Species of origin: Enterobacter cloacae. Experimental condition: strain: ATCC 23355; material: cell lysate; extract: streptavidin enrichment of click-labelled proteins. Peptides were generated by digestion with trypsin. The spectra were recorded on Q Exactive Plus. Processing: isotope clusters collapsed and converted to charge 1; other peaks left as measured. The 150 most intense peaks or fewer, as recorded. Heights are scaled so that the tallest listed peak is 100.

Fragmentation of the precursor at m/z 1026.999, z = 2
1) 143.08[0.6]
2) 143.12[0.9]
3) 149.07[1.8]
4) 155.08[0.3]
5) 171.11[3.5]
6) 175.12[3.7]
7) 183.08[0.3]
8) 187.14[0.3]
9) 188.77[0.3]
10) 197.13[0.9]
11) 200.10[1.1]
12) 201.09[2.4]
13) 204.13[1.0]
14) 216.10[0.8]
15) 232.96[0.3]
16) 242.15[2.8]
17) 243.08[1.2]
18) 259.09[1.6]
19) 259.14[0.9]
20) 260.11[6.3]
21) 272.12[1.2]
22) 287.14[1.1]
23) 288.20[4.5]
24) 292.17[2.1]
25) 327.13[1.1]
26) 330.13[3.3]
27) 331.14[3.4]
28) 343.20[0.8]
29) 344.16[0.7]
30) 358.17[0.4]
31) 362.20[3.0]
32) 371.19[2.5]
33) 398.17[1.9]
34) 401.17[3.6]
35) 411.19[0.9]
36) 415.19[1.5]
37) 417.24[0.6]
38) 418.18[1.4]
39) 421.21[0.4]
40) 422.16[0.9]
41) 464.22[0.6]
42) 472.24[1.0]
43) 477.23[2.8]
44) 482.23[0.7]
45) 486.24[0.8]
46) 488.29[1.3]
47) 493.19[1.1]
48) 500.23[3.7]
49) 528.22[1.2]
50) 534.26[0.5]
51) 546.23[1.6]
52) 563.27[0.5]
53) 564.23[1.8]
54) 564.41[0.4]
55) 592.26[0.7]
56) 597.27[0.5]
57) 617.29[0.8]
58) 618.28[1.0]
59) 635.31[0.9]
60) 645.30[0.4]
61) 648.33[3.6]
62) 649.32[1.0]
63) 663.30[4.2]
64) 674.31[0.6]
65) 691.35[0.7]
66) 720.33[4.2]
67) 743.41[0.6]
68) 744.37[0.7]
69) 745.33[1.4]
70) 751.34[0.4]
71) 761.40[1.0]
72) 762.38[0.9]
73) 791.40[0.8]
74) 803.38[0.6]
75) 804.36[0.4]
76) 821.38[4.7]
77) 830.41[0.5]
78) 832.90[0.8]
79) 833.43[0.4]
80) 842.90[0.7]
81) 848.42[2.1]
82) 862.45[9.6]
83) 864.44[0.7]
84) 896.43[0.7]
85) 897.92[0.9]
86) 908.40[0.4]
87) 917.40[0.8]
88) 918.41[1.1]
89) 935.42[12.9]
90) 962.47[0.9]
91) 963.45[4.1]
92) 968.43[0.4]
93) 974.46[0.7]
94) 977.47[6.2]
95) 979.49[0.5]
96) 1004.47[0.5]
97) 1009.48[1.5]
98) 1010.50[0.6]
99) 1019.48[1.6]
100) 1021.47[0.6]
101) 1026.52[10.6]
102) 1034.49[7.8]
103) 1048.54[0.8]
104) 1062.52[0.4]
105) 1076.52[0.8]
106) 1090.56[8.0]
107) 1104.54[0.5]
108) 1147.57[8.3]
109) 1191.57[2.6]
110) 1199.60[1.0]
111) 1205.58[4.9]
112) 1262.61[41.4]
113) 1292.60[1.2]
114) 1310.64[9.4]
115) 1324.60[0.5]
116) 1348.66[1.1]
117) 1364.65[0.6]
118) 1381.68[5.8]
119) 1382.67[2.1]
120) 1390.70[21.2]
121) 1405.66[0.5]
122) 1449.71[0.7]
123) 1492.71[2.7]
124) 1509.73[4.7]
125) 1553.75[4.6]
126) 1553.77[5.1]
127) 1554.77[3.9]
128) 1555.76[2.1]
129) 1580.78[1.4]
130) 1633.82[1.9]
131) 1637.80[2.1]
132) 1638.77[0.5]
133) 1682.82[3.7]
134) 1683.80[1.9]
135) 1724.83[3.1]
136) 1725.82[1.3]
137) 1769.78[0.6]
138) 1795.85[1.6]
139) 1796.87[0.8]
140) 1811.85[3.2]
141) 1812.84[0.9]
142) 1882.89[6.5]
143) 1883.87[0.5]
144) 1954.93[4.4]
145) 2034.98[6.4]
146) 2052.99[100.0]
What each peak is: y1 175.12, y2 288.20, y3 417.24, y4 488.29, y6 761.40, y7 862.45, y8 977.47, y9 1090.56, y10 1205.58, y11 1262.61, y12 1390.70, y13 1553.77, y14 1682.82, y15 1811.85, y16 1882.89, b2 171.11, b3 242.15, b4 371.19, b5 500.23, b6 663.30, b8 848.42, b9 963.45, b12 1292.60, y6-NH3 744.37, y14-H2O²⁺ 832.90, y15-NH3²⁺ 897.92, b6-H2O 645.30, b8-H2O 830.41, a2 143.12, a4 343.20, a5 472.24, a6 635.31, precursor 2052.99, int. AAE 272.12, int. AEE 330.13, int. AAEE 401.17, int. EYK 421.21, int. EEY 422.16, int. AEEY 493.19, y13 iso1 1554.77, y15 iso1 1812.84, y16 iso1 1883.87
Potential peptides:
1. VAAEEYKGDIDTLC(cam)AELR - 99%
Modified residues: carbamidomethylation on C14
Calculated monoisotopic mass: 2051.9834 Da
Intensity explained: 59%
Backbone bonds with an ion: 15 of 17
Protein match: SEC-C domain-containing protein (HWQ14_16325, A0A7H8UI14)
Position in protein: 425-442